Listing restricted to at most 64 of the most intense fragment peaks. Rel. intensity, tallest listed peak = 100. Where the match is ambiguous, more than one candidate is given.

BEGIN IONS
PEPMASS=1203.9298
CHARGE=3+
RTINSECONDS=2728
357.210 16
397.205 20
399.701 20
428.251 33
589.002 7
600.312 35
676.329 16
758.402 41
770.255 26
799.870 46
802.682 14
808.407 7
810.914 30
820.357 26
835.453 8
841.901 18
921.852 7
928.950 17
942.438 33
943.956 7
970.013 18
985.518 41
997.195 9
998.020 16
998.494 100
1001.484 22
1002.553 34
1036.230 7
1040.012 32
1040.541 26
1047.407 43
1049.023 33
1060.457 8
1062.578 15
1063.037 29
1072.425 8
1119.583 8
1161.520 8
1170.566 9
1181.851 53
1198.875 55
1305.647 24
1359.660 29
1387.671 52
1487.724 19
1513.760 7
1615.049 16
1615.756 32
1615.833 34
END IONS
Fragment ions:
| m/z | ion |
|---|---|
| 357.210 | b3 |
| 397.205 | y3 |
| 799.870 | b14-NH3^2+ |
| 998.020 | y20^2+ |
| 998.494 | b18^2+ |
| 1001.484 | y9 |
| 1040.012 | b19-H2O^2+ |
| 1049.023 | b19^2+ |
| 1060.457 | b9 |
| 1359.660 | y13 |
| 1513.760 | y15 |
| 1615.756 | b14 |
Rank 1: KLDDQSEDEALELEGPLITPGSGTIYSSPGLYSK [tentative]
Measured neutral mass: 3608.768 Da

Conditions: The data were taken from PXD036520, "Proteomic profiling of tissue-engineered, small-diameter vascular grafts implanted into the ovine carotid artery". Origin (species): Ovis aries. Peptides were produced with trypsin as the protease. Which instrument? timsTOF Pro.